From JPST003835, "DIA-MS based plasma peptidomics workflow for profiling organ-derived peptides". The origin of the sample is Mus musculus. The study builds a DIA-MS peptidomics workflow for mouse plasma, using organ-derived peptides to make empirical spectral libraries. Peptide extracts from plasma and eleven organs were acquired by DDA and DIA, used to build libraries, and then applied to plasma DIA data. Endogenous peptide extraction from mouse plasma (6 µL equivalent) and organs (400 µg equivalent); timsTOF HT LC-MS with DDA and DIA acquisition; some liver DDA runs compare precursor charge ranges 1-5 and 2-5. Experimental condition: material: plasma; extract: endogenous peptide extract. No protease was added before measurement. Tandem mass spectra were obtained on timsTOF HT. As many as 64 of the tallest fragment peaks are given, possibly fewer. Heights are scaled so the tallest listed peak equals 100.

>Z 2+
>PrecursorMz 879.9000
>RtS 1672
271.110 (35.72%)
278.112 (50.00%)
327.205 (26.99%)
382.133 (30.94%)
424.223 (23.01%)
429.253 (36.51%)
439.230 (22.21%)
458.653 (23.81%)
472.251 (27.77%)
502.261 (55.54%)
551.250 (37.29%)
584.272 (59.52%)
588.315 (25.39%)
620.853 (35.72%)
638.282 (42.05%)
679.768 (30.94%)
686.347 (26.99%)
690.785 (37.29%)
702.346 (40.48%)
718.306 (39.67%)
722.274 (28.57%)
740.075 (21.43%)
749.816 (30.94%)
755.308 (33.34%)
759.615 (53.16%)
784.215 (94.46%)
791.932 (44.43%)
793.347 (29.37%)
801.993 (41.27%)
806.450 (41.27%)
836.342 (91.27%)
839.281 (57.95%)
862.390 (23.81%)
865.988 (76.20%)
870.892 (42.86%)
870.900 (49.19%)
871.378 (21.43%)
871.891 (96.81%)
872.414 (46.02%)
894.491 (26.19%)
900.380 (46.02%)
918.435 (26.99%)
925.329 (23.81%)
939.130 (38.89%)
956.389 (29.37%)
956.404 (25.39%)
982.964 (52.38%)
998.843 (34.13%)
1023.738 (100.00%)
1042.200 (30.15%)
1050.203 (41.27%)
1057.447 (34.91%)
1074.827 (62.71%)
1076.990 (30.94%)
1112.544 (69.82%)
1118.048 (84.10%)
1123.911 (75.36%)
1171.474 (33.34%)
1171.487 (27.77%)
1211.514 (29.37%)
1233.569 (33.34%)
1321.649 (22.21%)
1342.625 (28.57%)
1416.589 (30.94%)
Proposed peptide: VGGLNFNTDEQALEDH [90%]
PTMs: none; Formula: C74H111N21O29; Calculated monoisotopic mass: 1757.7857 Da; Precursor error: -0.1 ppm; Matched intensity: 15%; Protein match: RNA-binding protein 3 (Rbm3, O89086); Residues: 10-25; Protein's organism: Mus musculus; Neutral mass: 1757.785 Da
Peaks accounted for: 584.272 (y5), 956.389 (y8), 1057.447 (y9), 1171.487 (y10), 327.205 (b4), 588.315 (b6), 918.435 (b9), 382.133 (y3-H2O), 793.347 (y14-NH3++), 424.223 (b5-NH3), 1342.625 (b13-NH3), 870.892 (precursor-H2O++), 871.378 (precursor-NH3++)